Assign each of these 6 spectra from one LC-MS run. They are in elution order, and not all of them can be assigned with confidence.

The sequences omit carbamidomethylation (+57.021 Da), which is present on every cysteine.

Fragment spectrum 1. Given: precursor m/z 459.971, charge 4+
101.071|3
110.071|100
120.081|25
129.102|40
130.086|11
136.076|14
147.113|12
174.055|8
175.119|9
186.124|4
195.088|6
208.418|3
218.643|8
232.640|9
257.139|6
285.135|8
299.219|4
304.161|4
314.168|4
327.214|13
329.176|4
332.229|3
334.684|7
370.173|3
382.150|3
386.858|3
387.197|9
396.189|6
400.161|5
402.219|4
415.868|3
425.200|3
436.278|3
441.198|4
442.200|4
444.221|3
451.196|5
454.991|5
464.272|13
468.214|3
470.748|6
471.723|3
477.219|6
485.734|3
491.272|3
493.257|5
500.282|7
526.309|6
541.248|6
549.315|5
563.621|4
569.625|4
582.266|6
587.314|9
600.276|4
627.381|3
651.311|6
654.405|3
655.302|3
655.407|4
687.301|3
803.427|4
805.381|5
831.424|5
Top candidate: RVAHFGYHW[Dioxidation]SLM[Oxidation]ER (high)
Backbone bonds with an ion: 9 of 13 | From protein: NADH dehydrogenase [ubiquinone] 1 alpha subcomplex subunit 1 (NDUFA1, O15239) | Protein's organism: Homo sapiens | Residues whose order the peaks leave open: R1-A3, F5-G6, H8-W9
Assigned peaks: 175.119: y1 +R; 304.161: y2 +E; 451.196: y3 +M[Oxidation]; 651.311: y5 +SL; 687.301: y10^2; 327.214: b3 +RVA; 464.272: b4 +H; 232.640: b4^2; 334.684: b6^2 +FG; 831.424: b7 +Y; 396.189: b9^3 +HW[Dioxidation]; 425.200: b10^3 +S; 387.197: y3-64; 500.282: y4-64; 587.314: y5-64; 805.381: y6-64; 655.302: y10-64^2; 120.081: b2-17^2; 299.219: a3; 436.278: a4; 803.427: a7; 257.139: int HF-28; 285.135: int HF; 110.071: imm H; 136.076: imm Y

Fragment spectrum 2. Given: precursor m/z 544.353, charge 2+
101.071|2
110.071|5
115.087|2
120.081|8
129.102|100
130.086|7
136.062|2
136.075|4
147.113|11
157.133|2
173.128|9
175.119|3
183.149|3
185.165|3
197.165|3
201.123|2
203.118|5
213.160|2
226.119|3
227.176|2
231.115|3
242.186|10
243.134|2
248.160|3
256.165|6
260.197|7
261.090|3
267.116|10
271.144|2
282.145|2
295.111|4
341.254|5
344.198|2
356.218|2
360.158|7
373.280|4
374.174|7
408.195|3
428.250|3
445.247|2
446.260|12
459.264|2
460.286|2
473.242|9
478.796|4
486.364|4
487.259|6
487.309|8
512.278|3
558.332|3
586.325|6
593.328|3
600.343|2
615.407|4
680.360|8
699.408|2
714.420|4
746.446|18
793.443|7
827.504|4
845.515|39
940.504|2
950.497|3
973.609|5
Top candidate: IKVMELLLK picked at isotope +1 (very high)
Backbone bonds with an ion: 8 of 8 | From protein: Ankyrin-3 (ANK3, Q12955) | Protein's organism: Homo sapiens | Residues whose order the peaks leave open: none
Assigned peaks: 147.113: y1 +K; 260.197: y2 +L; 373.280: y3 +L; 486.364: y4 +L; 615.407: y5 +E; 746.446: y6 +M; 845.515: y7 +V; 973.609: y8 +K; 487.309: y8^2; 242.186: b2 +IK; 341.254: b3 +V; 714.420: b6 +MEL; 827.504: b7 +L; 129.102: y1-18; 130.086: y1-17; 478.796: y8-17^2; 356.218: int ELL; 360.158: int VME; 374.174: int MEL; 473.242: int VMEL; 487.259: int MELL

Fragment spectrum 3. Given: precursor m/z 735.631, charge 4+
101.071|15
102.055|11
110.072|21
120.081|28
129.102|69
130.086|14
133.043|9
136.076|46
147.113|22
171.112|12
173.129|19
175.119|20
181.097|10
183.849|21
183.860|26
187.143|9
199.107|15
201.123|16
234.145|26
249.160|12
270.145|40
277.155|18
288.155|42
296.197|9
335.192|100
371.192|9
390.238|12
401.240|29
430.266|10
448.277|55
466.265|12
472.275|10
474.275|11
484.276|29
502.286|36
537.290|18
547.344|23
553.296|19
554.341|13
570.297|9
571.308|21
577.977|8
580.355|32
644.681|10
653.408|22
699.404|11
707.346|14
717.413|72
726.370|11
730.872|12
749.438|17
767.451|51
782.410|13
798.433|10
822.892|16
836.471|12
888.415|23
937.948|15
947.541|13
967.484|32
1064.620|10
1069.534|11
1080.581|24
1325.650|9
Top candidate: IRVNAVNPTVVMTSMGQATWSDPHKAK picked at isotope +1 (high)
Backbone bonds with an ion: 11 of 26 | From protein: L-xylulose reductase (DCXR, Q7Z4W1) | Protein's organism: Homo sapiens | Residues whose order the peaks leave open: I1-A5, P8-V10, T13-M15, G16-A18, T19-W20, S21-D22, P23-A26
Assigned peaks: 147.113: y1 +K; 580.355: y5; 782.410: y7 +SD; 1069.534: y9 +TW; 1325.650: y12 +GQA; 822.892: y15^2 +TSM; 888.415: y16^2 +M; 937.948: y17^2 +V; 554.341: b5; 653.408: b6 +V; 767.451: b7 +N; 1064.620: b10 +PTV; 129.102: y1-18; 130.086: y1-17; 201.123: y2-17; 749.438: b7-18; 947.541: b9-18; 474.275: b9-18^2; 730.872: precursor-18^4; 101.071: imm Q; 110.072: imm H

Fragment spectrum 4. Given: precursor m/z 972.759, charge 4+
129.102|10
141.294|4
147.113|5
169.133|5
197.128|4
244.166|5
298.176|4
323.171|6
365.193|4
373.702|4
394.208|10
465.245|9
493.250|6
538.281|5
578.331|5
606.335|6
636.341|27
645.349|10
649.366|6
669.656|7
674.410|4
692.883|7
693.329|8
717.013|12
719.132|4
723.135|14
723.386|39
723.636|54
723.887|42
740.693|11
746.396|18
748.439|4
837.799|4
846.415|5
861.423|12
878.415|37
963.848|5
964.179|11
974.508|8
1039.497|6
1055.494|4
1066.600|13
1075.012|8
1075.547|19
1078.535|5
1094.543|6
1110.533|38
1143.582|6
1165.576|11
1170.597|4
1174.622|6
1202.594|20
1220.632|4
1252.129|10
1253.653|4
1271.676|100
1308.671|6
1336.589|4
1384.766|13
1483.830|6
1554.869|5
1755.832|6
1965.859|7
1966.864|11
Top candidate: GAVHQLCQSLAGKNSGM[Oxidation]PPGAAAIAVLPVTLDTPMNRK picked at isotope +1 (very high)
Backbone bonds with an ion: 23 of 37 | From protein: Dihydropteridine reductase (QDPR, P09417) | Protein's organism: Homo sapiens | Residues whose order the peaks leave open: G1-A2, C7-L10, G12-M17, P18-G20, P34-R37
Assigned peaks: 147.113: y1 +K; 645.349: y5; 746.396: y6 +T; 373.702: y6^2; 861.423: y7 +D; 974.508: y8 +L; 1075.547: y9 +T; 538.281: y9^2; 1174.622: y10 +V; 1271.676: y11 +P; 636.341: y11^2; 1384.766: y12 +L; 692.883: y12^2; 1483.830: y13 +V; 1554.869: y14 +A; 1066.600: y21^2; 1220.632: y35^3; 1253.653: y36^3 +V; 365.193: b4; 493.250: b5 +Q; 606.335: b6 +L; 1094.543: b10; 1165.576: b11 +A; 1755.832: b17; 878.415: b17^2; 669.656: b20^3 +PPG; 1039.497: b21^2 +A; 693.329: b21^3; 1075.012: b22^2 +A; 717.013: b22^3; 1110.533: b23^2 +A; 740.693: b23^3; 1202.594: b25^2 +IA; 1252.129: b26^2 +V; 1308.671: b27^2 +L; 129.102: y1-18; 169.133: int PV-28; 197.128: int PV; 298.176: int PVT; 323.171: int PPGA; 394.208: int PPGAA; 465.245: int PPGAAA

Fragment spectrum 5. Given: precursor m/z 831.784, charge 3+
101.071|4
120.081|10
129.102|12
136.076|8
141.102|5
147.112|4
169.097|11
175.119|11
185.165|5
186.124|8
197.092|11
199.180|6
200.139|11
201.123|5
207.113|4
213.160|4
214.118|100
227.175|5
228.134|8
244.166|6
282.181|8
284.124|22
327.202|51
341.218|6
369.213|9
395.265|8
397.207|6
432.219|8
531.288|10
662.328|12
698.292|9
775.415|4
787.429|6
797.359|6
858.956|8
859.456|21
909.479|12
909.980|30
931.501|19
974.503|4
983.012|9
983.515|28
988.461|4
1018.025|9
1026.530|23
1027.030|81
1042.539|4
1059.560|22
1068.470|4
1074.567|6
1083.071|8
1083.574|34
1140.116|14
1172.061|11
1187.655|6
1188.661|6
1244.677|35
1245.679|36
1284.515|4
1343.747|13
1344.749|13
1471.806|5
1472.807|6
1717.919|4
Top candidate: VNLLSFTGSTQVGKQVGLMVQER picked at isotope +2 (very high)
Backbone bonds with an ion: 16 of 22 | From protein: Alpha-aminoadipic semialdehyde dehydrogenase (ALDH7A1, P49419) | Protein's organism: Homo sapiens | Residues whose order the peaks leave open: V1-N2, T7-T10, V16-G17, Q21-E22
Assigned peaks: 175.119: y1 +R; 432.219: y3 +QE; 531.288: y4 +V; 662.328: y5 +M; 775.415: y6 +L; 931.501: y8 +VG; 1059.560: y9 +Q; 1187.655: y10 +K; 1244.677: y11 +G; 1343.747: y12 +V; 1471.806: y13 +Q; 909.479: y17^2; 983.012: y18^2 +F; 1026.530: y19^2 +S; 1083.071: y20^2 +L; 214.118: b2 +VN; 327.202: b3 +L; 1042.539: y9-17; 974.503: y18-17^2; 1018.025: y19-17^2; 1074.567: y20-17^2; 197.092: b2-17; 186.124: a2; 199.180: int LL-28; 200.139: int NL-28; 201.123: int LS; 227.175: int LL; 228.134: int NL; 341.218: int NLL; 101.071: imm Q; 120.081: imm F; 909.980: y17^2 13C; 983.515: y18^2 13C; 1027.030: y19^2 13C; 1083.574: y20^2 13C; 1188.661: y10 13C; 1245.679: y11 13C; 1344.749: y12 13C; 1472.807: y13 13C

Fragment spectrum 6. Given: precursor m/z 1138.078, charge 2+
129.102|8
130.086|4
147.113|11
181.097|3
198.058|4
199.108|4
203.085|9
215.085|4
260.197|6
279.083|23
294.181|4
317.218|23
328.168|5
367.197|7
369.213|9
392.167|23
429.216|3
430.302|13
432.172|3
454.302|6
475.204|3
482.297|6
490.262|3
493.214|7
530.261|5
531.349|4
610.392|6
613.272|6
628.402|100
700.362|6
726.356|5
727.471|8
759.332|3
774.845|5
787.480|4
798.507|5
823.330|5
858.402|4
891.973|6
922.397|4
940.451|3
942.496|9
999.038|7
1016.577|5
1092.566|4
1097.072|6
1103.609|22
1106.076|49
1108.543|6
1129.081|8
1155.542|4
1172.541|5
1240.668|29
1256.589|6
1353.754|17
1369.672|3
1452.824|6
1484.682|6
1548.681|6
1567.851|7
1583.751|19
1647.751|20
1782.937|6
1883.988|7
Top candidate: MM[Oxidation]ITSQDVLHSW[Dioxidation]AVPTLGLK (low) or M[Oxidation]MITSQDVLHSW[Dioxidation]AVPTLGLK (very low)
Same sequence; the site is what is uncertain.
From protein: Cytochrome c oxidase subunit 2 (MT-CO2, P00403) | Protein's organism: Homo sapiens
Assigned peaks for the leading candidate: 147.113: y1 +K; 260.197: y2 +L; 317.218: y3 +G; 430.302: y4 +L; 531.349: y5 +T; 628.402: y6 +P; 727.471: y7 +V; 798.507: y8 +A; 1016.577: y9 +W[Dioxidation]; 1103.609: y10 +S; 1240.668: y11 +H; 1353.754: y12 +L; 1452.824: y13 +V; 1567.851: y14 +D; 1782.937: y16 +SQ; 891.973: y16^2; 1883.988: y17 +T; 942.496: y17^2; 999.038: y18^2 +I; 279.083: b2 +MM[Oxidation]; 392.167: b3 +I; 493.214: b4 +T; 823.330: b7 +SQD; 922.397: b8 +V; 1172.541: b10 +LH; 1548.681: b13 +SW[Dioxidation]A; 774.845: b13^2; 1647.751: b14 +V; 129.102: y1-18; 130.086: y1-17; 610.392: y6-18; 215.085: b2-64; 328.168: b3-64; 429.216: b4-64; 475.204: b4-18; 759.332: b7-64; 858.402: b8-64; 1108.543: b10-64; 1484.682: b13-64; 1583.751: b14-64; 1106.076: precursor-64^2; 181.097: int PT-18; 199.108: int PT; 369.213: int AVPT; 432.172: int TSQD; 482.297: int PTLGL

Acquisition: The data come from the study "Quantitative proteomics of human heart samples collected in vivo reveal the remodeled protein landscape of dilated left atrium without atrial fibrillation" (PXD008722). Sample source (organism): Homo sapiens. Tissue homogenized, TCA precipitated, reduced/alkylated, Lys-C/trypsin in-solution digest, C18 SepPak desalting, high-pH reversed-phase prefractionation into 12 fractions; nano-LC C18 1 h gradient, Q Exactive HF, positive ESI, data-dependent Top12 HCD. Sample conditions: material: right atrium biopsy; clinical group: mitral valve regurgitation; fraction: 6. The protein sample was treated with trypsin for digestion. The spectra were recorded with HCD fragmentation.